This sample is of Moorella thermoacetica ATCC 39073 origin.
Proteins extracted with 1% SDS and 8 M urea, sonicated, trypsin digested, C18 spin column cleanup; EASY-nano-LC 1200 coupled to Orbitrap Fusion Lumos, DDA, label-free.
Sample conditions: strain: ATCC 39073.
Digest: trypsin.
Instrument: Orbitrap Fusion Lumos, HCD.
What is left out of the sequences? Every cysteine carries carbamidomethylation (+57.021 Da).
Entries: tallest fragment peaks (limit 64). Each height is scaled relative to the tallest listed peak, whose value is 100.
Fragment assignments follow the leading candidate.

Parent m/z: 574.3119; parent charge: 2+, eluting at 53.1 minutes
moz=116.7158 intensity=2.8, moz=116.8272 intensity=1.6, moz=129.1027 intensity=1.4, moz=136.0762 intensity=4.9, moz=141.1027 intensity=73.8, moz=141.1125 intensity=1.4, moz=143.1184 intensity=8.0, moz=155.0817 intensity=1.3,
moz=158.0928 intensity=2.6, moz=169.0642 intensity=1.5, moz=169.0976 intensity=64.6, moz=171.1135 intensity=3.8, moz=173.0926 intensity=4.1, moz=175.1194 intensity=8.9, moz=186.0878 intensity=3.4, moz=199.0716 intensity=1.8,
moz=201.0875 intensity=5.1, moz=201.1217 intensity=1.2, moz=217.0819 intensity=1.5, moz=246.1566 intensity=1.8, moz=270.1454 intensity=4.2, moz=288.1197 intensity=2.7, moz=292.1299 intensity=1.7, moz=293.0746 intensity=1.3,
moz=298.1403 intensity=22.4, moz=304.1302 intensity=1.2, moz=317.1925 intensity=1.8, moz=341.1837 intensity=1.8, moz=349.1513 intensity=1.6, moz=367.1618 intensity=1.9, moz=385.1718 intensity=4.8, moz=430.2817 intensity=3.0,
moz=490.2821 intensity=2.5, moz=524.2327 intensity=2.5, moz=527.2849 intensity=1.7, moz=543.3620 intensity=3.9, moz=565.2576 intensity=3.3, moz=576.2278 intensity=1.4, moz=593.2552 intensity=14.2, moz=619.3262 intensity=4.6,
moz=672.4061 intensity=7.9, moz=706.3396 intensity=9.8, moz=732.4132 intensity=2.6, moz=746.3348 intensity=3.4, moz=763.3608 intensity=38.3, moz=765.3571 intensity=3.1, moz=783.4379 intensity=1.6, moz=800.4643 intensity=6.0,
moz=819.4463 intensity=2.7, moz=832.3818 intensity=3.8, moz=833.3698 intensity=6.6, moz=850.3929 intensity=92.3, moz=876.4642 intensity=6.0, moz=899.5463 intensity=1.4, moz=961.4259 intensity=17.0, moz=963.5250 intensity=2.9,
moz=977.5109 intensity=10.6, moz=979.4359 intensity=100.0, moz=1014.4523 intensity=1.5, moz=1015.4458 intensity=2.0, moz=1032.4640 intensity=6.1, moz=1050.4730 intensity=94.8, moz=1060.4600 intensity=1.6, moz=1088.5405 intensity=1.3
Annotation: 175.1194 y1 +R; 246.1566 y2 +A; 490.2821 y4 +MI; 619.3262 y5 +E; 732.4132 y6 +L; 819.4463 y7 +S; 876.4642 y8 +G; 977.5109 y9 +T; 171.1135 b2 +AV; 158.0928 y1-NH3; 143.1184 a2
Candidate: AVTGSLEMIAR (confidence 90%)
PTMs: none
Molecular formula: C48H86N14O16S
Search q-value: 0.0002